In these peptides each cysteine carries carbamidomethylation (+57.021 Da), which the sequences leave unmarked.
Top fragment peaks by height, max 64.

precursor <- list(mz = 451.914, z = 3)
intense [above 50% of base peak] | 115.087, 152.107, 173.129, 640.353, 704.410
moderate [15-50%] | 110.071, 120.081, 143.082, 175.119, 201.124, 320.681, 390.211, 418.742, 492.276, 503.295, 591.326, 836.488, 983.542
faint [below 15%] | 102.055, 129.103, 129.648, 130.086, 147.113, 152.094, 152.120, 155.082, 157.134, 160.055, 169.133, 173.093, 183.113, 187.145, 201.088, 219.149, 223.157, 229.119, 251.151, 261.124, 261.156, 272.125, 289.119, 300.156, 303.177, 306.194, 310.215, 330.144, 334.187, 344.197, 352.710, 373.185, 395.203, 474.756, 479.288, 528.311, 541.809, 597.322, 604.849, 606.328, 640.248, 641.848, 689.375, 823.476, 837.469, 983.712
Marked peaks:
y1 +R 175.119
y2 +Q 303.177
y2²⁺ 152.094
y3 +S 390.211
y4 +L 503.295
y5 +H 640.353
y5²⁺ 320.681
y6²⁺ +K[Crotonyl] 418.742
y7 +F 983.542
y7²⁺ 492.276
y8²⁺ +V 541.809
y9²⁺ +E 606.328
y10²⁺ +A 641.848
b2 +AA 143.082
b3 +E 272.125
y3-NH3 373.185
y9-H2O²⁺ 597.322
a2 115.087
AE-CO internal 173.093
LS-CO internal 173.129
LS-H2O internal 183.113
AE internal 201.088
LS internal 201.124
HL-CO internal 223.157
EV internal 229.119
HL internal 251.151
AEV internal 300.156
K[Crotonyl]H-CO internal 306.194
K[Crotonyl]H internal 334.187
FK[Crotonyl] internal 344.197
E immonium 102.055
H immonium 110.071
F immonium 120.081
Proposed sequence: AAEVFK[Crotonyl]HLSQR (confident)
Explained intensity: 66% | Cleavages seen: 10 of 10 | Organism: Escherichia coli | Precursor neutral mass: 1352.720 Da

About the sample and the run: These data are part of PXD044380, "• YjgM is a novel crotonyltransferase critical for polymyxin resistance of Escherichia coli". Derived from Escherichia coli. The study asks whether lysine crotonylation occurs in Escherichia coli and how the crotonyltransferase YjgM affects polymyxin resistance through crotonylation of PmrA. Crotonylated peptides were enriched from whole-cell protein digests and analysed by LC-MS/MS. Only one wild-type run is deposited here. Recorded for this sample: material: whole-cell protein; genotype: wild type; extract: crotonyl-lysine peptide enrichment. Digestion: trypsin. The measurements used Q Exactive as the mass spectrometer and HCD for fragmentation.